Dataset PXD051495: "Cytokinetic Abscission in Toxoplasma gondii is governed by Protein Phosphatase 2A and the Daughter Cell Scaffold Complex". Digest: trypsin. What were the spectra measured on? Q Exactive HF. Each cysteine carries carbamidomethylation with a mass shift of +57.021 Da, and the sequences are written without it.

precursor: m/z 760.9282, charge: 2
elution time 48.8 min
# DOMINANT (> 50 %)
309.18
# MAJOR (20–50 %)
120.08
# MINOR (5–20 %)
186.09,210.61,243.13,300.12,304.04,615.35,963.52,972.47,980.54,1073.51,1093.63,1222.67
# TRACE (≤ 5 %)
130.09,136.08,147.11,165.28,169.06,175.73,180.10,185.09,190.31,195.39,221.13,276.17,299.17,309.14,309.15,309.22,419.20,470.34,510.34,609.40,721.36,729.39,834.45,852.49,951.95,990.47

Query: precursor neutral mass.
From (m/z − 1.00728) × 2 we get 1519.842 Da.

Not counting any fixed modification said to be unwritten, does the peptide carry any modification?
No, none.

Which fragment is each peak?
147.11: y1 +K
510.34: y4 +HLI
609.40: y5 +V
852.49: y7 +NE
980.54: y8 +Q
1093.63: y9 +I
1222.67: y10 +E
186.09: b2 +GQ
299.17: b3 +I
130.09: y1-NH3
963.52: y8-NH3
169.06: b2-NH3

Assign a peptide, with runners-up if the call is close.
GQIEIQNEVHLIK
Assignment confidence: almost certain, 99%
Likely also present: SPDFTNENPLETR (2+, m/z 760.36): b2 185.09, y2 276.17, b3 300.12, y5 615.35, y6 729.39, y8 972.47, y9 1073.51